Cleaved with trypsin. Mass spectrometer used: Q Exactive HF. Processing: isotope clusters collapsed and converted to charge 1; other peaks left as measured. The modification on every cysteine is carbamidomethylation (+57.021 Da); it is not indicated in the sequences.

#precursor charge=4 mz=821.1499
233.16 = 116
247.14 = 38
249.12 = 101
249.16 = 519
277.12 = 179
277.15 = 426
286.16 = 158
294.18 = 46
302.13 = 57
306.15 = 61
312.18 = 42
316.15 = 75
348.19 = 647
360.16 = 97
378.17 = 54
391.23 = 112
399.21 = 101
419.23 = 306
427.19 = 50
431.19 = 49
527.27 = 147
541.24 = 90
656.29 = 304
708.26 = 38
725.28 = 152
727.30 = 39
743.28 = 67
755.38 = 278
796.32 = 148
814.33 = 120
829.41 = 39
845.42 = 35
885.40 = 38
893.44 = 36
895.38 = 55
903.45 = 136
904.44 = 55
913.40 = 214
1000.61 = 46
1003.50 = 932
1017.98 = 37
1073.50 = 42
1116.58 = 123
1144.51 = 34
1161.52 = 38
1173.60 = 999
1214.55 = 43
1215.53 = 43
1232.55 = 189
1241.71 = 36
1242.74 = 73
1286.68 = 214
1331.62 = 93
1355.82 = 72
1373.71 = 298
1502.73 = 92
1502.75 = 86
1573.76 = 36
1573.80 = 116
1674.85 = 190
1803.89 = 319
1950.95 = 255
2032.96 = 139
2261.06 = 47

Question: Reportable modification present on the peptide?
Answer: No, there is none to report.

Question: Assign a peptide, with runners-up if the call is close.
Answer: YIAAPGGSQNDSAVFETAESLGITFVEQSHR
Conf.: firm, 99%
Other possibilities: none in contention

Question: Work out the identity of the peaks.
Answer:
m/z 247.14: internal-VF
m/z 249.12: internal-TF
m/z 249.16: a2
m/z 277.12: internal-FE
m/z 277.15: b2
m/z 302.13: internal-ETA
m/z 348.19: b3
m/z 360.16: internal-FET-H2O
m/z 378.17: internal-FET
m/z 391.23: a4
m/z 399.21: y3
m/z 419.23: b4
m/z 427.19: internal-PGGSQ
m/z 527.27: y4
m/z 755.38: y6
m/z 829.41: y15-NH3 2+
m/z 845.42: b9
m/z 893.44: y16-H2O 2+
m/z 1003.50: y8
m/z 1116.58: y9
m/z 1161.52: b12
m/z 1173.60: y10
m/z 1214.55: b13-H2O
m/z 1215.53: b13-NH3
m/z 1232.55: b13
m/z 1286.68: y11
m/z 1331.62: b14
m/z 1373.71: y12
m/z 1502.75: y13
m/z 1573.80: y14
m/z 1674.85: y15
m/z 1803.89: y16
m/z 1950.95: y17
m/z 2261.06: b23-H2O